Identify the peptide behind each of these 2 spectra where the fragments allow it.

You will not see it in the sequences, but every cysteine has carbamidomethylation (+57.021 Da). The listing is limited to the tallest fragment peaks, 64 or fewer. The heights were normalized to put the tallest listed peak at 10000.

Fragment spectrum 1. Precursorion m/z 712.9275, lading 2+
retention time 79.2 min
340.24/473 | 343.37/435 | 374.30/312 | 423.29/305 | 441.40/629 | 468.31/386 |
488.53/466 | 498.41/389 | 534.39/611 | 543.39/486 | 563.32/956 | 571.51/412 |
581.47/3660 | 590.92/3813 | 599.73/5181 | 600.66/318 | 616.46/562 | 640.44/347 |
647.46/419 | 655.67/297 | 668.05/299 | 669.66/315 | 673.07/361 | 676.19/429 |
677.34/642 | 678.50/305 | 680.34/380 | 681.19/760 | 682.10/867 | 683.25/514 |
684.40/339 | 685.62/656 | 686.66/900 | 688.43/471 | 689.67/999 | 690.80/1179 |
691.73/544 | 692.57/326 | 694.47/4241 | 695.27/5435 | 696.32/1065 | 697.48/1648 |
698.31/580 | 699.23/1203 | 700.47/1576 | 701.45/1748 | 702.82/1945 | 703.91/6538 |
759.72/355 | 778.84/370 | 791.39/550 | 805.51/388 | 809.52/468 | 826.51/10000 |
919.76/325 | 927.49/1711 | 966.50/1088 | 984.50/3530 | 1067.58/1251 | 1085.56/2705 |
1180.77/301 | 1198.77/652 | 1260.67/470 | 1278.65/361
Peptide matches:
#1 LLLTGTPLQNNLK, probability 0.99
Theoretical neutral mass: 1423.8399 Da | Error: +0.4 ppm
Assigned peaks: b3 (340.24) | y3 (374.30) | b4-H2O (423.29) | b4 (441.40) | b5 (498.41) | y10++ (543.39) | y11-H2O++ (590.92) | y11++ (599.73) | precursor-H2O++ (703.91) | b8-H2O (791.39) | b8 (809.52) | y7 (826.51) | y8 (927.49) | y9-H2O (966.50) | y9 (984.50) | y10-H2O (1067.58) | y10 (1085.56) | y11 (1198.77) | b12-H2O (1260.67) | b12 (1278.65)

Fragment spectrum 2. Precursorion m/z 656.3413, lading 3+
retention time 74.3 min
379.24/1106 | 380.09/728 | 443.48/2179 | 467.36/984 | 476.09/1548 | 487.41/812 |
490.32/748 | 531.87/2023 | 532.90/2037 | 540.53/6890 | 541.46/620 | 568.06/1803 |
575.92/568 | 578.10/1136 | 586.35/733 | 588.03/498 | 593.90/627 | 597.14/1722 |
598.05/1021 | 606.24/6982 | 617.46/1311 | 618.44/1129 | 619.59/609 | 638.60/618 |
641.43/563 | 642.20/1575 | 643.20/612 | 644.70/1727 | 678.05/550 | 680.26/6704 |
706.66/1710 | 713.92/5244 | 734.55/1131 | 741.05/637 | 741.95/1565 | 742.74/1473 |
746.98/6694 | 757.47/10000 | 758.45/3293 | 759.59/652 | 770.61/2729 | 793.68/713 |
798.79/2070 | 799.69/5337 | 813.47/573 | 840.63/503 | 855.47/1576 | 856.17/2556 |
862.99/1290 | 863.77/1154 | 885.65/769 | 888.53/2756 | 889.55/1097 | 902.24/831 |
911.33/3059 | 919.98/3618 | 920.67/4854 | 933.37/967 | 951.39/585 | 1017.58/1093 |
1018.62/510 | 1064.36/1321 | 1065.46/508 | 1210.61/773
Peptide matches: none found

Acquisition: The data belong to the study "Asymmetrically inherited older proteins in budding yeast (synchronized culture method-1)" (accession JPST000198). Species: Saccharomyces cerevisiae. The study looks for older proteins that are asymmetrically kept by budding yeast mother cells during division. Cells were synchronized in G1 with alpha-factor mating pheromone, then grown through one cycle while newly made proteins were labelled with a stable isotope amino acid. Mother and daughter cells were then separated and analysed in three datasets, each split into fractions. Digestion protease: trypsin. Instrument | LTQ Orbitrap. Fragment m/z values are accurate only to about 0.5.